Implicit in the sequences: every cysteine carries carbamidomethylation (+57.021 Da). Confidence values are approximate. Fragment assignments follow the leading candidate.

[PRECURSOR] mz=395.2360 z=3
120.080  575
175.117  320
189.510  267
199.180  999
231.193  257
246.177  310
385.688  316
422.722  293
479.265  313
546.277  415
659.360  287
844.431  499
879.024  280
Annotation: 175.117 -> y1 | 199.180 -> a2 | 422.722 -> y7++ | 479.265 -> y8++ | 546.277 -> y4 | 659.360 -> y5 | 844.431 -> y7
Match: LLLGQLAHYR
Chance of being right: 0.99
Chemical formula: C55H90N16O13
Matched intensity: 61%
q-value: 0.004
Source protein: Spectrin beta chain (sma-1, G5EFW3)
Position in protein: 2497-2506
Precursor neutral mass: 1182.686 Da
Stretches of unproven order: G4-Q5, A7-Y9

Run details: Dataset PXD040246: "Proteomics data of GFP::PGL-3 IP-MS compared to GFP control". Species: Caenorhabditis elegans. Sample details: material: embryos; treatment: heat stress (26 °C); extract: GFP-Trap immunoprecipitation. Protease for the digest: trypsin. How were the spectra acquired? On Orbitrap Exploris 480, using HCD.